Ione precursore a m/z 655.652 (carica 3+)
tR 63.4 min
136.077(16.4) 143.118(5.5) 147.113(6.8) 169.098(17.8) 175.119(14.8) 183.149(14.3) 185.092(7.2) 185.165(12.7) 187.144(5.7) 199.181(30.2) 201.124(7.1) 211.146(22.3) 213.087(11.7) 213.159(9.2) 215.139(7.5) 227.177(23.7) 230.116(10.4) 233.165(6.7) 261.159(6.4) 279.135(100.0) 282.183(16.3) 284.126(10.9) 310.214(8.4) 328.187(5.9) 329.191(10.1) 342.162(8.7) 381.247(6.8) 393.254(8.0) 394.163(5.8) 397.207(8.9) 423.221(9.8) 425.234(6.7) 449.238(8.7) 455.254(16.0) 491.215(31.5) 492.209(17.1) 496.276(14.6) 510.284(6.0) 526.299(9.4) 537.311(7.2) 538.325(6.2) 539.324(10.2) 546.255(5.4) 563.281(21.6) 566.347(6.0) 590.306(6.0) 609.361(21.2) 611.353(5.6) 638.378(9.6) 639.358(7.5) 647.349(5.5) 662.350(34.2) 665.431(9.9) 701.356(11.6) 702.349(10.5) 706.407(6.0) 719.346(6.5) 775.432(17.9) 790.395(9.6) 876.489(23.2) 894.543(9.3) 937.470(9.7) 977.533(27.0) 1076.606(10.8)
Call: GFFNYQASIFAENFGPR
Posterior probability: 90%
Intensity explained: 9%; Cleavages seen: 6 of 16; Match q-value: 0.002; Species: Homo sapiens; Measured neutral mass: 1963.934 Da
Fragment assignments:
immonium Y 136.077
y1 175.119
y3 329.191
y5 590.306
y6 719.346
y7 790.395
y8 937.470

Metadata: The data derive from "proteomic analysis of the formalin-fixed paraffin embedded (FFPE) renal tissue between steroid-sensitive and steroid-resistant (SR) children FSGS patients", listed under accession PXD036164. The specimen is from Homo sapiens. Experimental condition: material: kidney biopsy, formalin-fixed paraffin-embedded; clinical group: focal segmental glomerulosclerosis (children). Cleaved with trypsin. Spectra were recorded on Q Exactive HF using HCD fragmentation.